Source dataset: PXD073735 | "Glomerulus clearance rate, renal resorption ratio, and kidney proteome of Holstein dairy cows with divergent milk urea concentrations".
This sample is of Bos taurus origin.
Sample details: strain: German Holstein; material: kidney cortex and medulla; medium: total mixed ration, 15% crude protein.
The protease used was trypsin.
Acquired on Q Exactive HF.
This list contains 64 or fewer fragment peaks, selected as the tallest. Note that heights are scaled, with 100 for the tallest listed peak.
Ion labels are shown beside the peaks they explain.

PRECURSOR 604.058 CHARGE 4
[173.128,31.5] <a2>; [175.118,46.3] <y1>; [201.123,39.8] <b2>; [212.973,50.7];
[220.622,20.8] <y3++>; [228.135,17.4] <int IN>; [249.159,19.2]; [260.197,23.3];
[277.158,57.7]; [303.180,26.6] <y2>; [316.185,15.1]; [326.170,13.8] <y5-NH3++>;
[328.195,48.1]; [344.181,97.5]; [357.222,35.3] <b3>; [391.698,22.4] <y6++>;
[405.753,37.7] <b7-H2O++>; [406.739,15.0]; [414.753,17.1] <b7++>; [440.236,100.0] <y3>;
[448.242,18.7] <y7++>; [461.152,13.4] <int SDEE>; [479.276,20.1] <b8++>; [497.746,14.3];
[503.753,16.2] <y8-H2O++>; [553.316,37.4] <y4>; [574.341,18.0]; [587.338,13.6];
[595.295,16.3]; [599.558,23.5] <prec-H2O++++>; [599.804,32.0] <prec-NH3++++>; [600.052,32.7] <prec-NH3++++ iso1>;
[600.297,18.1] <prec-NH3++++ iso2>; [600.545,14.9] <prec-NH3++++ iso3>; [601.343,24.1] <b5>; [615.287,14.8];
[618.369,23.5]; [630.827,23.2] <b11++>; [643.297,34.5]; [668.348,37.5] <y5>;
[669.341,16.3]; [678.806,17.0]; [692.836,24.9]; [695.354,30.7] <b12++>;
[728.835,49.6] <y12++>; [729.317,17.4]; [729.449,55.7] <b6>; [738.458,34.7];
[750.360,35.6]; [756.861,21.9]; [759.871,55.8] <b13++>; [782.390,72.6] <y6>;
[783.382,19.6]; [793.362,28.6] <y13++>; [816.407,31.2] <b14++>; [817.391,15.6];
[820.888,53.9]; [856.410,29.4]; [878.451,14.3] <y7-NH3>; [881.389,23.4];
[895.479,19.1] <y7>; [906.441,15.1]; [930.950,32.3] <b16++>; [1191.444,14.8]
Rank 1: SIRPFKVETSDEEINDLHQR (confident)
Molecular formula: C103H165N31O36
Explained intensity: 58%
Source protein: Epoxide hydrolase 1 (EPHX1, A0A3Q1M9R4)
Position in protein: 106-125
Organism: Bos taurus
Measured neutral mass: 2412.203 Da